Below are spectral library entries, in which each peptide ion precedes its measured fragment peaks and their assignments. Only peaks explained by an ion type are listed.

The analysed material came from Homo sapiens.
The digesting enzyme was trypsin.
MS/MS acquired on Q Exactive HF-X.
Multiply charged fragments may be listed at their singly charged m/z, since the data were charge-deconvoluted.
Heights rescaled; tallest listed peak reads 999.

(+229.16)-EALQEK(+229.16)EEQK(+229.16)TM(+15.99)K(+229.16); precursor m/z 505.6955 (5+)
BEGIN PEAKS
1918.131 = 54 "y10-CH4SO";
1901.102 = 95 "b10";
1790.073 = 178 "y9-CH4SO";
1661.024 = 123 "y8-CH4SO";
1303.767 = 67 "y7-CH4SO";
1174.723 = 72 "y6-CH4SO";
1157.698 = 81 "b6";
1109.680 = 76 "y5";
1045.680 = 109 "y5-CH4SO";
981.621 = 58 "y4";
917.621 = 203 "y4-CH4SO";
671.395 = 74 "b4";
560.362 = 147 "y3-CH4SO";
543.336 = 357 "b3";
430.251 = 697 "b2";
402.256 = 100 "a2";
376.277 = 532 "y1";
359.214 = 226 "b1";
331.219 = 78 "a1";
230.171 = 999 "intact tag";
102.055 = 157 "Imm-E";
101.071 = 139 "Imm-Q"
END PEAKS
Confidence: near certain, 99%

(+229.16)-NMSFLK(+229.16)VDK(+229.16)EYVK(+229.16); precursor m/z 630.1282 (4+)
BEGIN PEAKS
2517.498 = 999 "parent";
2174.292 = 36 "y12";
2043.144 = 22 "b11";
2015.168 = 22 "a11";
1880.097 = 41 "b10";
1393.795 = 178 "b8";
1338.808 = 50 "y7";
1239.738 = 37 "y6";
1179.699 = 62 "b6";
1124.711 = 224 "y5";
822.440 = 26 "b5";
767.454 = 38 "y4";
709.356 = 37 "b4";
638.409 = 61 "y3";
562.287 = 47 "b3";
475.345 = 51 "y2";
475.255 = 46 "b2";
447.260 = 25 "a2";
376.277 = 134 "y1";
344.214 = 88 "b1";
316.219 = 21 "a1";
230.171 = 469 "intact tag";
136.076 = 48 "Imm-Y";
120.081 = 30 "Imm-F"
END PEAKS
Confidence: near certain, 99%

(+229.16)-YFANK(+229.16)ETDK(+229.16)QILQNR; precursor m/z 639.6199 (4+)
BEGIN PEAKS
2555.457 = 999 "parent";
2139.251 = 71 "b12";
2026.164 = 118 "b11";
1998.163 = 75 "y13-H2O";
1913.078 = 207 "b10";
1885.079 = 90 "a10";
1785.019 = 73 "b9";
1427.761 = 158 "b8";
1211.684 = 44 "b6";
1128.708 = 253 "y7";
1082.642 = 47 "b5";
540.304 = 42 "b2";
530.306 = 48 "y4";
393.235 = 103 "b1";
365.240 = 32 "a1";
289.162 = 32 "y2";
272.135 = 29 "y2-NH3";
230.171 = 801 "intact tag";
175.119 = 159 "y1";
158.093 = 32 "y1-NH3";
136.076 = 64 "Imm-Y";
120.081 = 49 "Imm-F";
112.087 = 43 "Imm-R-NH3"
END PEAKS
Confidence: near certain, 99%